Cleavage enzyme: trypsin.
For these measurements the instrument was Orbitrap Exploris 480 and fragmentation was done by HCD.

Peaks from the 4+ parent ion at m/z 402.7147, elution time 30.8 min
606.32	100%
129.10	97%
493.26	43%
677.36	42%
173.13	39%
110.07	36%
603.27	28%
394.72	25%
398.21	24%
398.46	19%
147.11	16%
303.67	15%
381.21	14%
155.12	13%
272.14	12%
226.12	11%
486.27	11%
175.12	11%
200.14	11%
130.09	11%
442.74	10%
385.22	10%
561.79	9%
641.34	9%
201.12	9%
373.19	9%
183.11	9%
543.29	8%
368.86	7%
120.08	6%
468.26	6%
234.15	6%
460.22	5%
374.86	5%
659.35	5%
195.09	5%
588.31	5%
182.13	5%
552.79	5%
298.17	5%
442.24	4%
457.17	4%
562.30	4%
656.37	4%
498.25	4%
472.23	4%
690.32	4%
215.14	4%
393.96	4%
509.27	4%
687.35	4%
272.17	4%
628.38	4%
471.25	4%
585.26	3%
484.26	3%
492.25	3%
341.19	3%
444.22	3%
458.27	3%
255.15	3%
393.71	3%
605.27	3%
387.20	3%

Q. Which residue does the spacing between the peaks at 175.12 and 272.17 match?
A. Peak-to-peak difference 97.05; matches proline (P), residue mass 97.05.

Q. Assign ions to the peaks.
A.
- immonium H, 110.07
- y1, 175.12
- y2-NH3, 255.15
- b2, 272.14
- y2, 272.17
- SRP internal, 341.19
- y10+++, 374.86
- b3, 385.22
- p-H2O++++, 398.21
- p-NH3++++, 398.46
- TSRP internal, 442.24
- y8++, 442.74
- a4, 458.27
- b4-H2O, 468.26
- b8++, 484.26
- b4, 486.27
- y9++, 493.26
- y10-H2O++, 552.79
- y10++, 561.79
- y6, 641.34

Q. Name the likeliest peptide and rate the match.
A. RDLTHTSRPSNAPR 0.99

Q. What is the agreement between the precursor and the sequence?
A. The calculated value is m/z 402.7145, and the resulting error is +0.6 ppm.